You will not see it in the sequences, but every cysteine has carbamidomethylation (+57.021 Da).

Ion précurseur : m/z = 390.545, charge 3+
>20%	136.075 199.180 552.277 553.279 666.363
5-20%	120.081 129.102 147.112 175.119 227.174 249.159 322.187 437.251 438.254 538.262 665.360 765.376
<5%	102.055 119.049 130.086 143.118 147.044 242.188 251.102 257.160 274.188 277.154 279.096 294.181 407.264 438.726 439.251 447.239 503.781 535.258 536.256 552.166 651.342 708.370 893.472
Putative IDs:
* YLKDNELFK: 0.99
Calculated mass: 1168.6128 Da
Bonds covered: 6 of 8
Neutral mass: 1168.613 Da
Residues whose order the peaks leave open: D4-E6
Matched peaks:
y1 +K	147.112
y2 +F	294.181
y3 +L	407.264
y6 +DNE	765.376
y7 +K	893.472
y7²⁺	447.239
y8²⁺ +L	503.781
b2 +YL	277.154
b7²⁺	438.726
y1-H2O	129.102
y1-NH3	130.086
a2	249.159
E immonium	102.055
F immonium	120.081
Y immonium	136.075

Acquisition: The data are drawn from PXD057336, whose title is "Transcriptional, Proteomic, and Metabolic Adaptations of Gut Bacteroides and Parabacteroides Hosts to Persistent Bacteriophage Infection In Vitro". Proteolytic enzyme: trypsin. Setup: Orbitrap Exploris 480, HCD.